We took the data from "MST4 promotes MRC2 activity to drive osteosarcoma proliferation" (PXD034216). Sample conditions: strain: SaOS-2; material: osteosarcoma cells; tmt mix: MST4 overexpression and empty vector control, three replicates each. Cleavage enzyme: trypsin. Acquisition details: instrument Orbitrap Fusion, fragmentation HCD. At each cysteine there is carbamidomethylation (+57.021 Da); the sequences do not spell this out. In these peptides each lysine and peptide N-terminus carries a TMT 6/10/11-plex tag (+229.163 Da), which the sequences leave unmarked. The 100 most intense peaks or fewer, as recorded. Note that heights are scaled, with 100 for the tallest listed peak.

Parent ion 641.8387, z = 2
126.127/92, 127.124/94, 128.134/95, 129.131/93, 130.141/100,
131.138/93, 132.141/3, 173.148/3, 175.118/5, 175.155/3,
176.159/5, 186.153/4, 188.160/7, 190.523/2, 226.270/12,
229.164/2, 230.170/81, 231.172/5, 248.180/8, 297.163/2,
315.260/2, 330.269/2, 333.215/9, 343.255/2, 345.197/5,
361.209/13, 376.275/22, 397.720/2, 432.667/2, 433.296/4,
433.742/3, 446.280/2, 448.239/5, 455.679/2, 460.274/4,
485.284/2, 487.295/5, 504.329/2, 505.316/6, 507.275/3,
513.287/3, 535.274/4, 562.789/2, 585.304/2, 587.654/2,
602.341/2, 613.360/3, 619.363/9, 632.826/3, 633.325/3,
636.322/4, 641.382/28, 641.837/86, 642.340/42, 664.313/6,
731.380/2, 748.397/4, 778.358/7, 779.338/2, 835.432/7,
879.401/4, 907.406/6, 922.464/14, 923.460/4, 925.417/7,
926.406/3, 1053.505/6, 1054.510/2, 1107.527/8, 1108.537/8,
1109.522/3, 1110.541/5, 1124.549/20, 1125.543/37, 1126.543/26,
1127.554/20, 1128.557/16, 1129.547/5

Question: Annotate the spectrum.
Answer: tag reporter at 126.127, tag reporter at 127.124, tag reporter at 128.134, tag reporter at 129.131, tag reporter at 130.141, tag reporter at 131.138, tag reporter 13C at 132.141, tag ion at 230.170, tag ion 13C at 231.172, a1 at 333.215, b1 at 361.209, y1 at 376.275, b2 at 448.239, y2 at 505.316, a3 at 507.275, b3 at 535.274, y3-NH3 at 602.341, y3 at 619.363, parent-H2O++ at 632.826, parent-NH3++ at 633.325, a4 at 636.322, parent++ at 641.837, parent++ 13C at 642.340, b4 at 664.313, y4-NH3 at 731.380, y4 at 748.397, b5 at 778.358, y5 at 835.432, a6 at 879.401, b6 at 907.406, y6 at 922.464, y6 13C at 923.460

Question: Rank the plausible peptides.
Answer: {"MSSENEK": 0.99}

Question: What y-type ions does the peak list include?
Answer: y1, y2, y3, y4, y5 and y6.